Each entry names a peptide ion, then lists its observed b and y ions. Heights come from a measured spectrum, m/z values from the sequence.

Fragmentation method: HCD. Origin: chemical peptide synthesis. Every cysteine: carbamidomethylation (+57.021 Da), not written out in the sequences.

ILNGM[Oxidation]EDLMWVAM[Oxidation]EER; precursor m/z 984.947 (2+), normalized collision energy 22
433.204 22 y3
580.240 22 y4
651.277 100 y5
750.345 56 y6
871.863 67 y14(2+)
928.405 11 y15(2+)
936.424 78 y7
1033.469 22 b9
1067.465 33 y8
1219.549 22 b10
1295.576 11 y10
1318.617 33 b11

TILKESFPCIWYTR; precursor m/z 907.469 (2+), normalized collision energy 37
175.119 22 y1
215.139 59 b2
276.167 6 y2
328.223 6 b3
439.230 12 y3
498.242 4 y7(2+)
585.361 13 b5
625.309 14 y4
738.393 7 y5
743.861 8 y11(2+)
898.424 9 y6
995.477 100 y7
1142.545 29 y8
1229.577 70 y9
1358.620 68 y10
1486.715 25 y11
1599.799 9 y12

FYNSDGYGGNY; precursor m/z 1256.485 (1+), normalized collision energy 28
182.081 5 y1
296.124 39 y2
311.139 67 b2
353.146 19 y3
410.167 57 y4
425.182 60 b3
512.214 30 b4
573.230 62 y5
627.241 73 b5
630.252 100 y6
684.262 62 b6
745.279 73 y7
832.311 51 y8
847.326 61 b7
904.347 27 b8
946.354 39 y9
961.369 21 b9
1075.412 32 b10
1109.417 5 y10

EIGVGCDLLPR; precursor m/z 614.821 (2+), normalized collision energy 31
175.119 7 y1
243.134 12 b2
272.172 29 y2
300.155 12 b3
385.256 12 y3
387.202 2 y6(2+)
399.224 1 b4
465.247 2 y8(2+)
498.340 13 y4
550.300 1 y10(2+)
613.367 13 y5
773.397 13 y6
830.419 100 y7
929.487 10 y8
986.509 60 y9

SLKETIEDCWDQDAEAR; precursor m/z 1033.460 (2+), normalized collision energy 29
175.119 14 y1
246.156 27 y2
329.218 9 b3
375.199 5 y3
446.236 32 y4
458.261 45 b4
559.309 23 b5
561.263 14 y5
672.393 23 b6
689.321 41 y6
801.435 14 b7
804.348 23 y7
916.462 18 b8
933.402 82 y15(2+)
989.944 9 y16(2+)
990.428 27 y8
1150.458 59 y9
1265.485 64 y10
1377.599 14 b11
1394.528 100 y11
1507.612 45 y12
1608.659 50 y13
1620.685 9 b13
1737.702 32 y14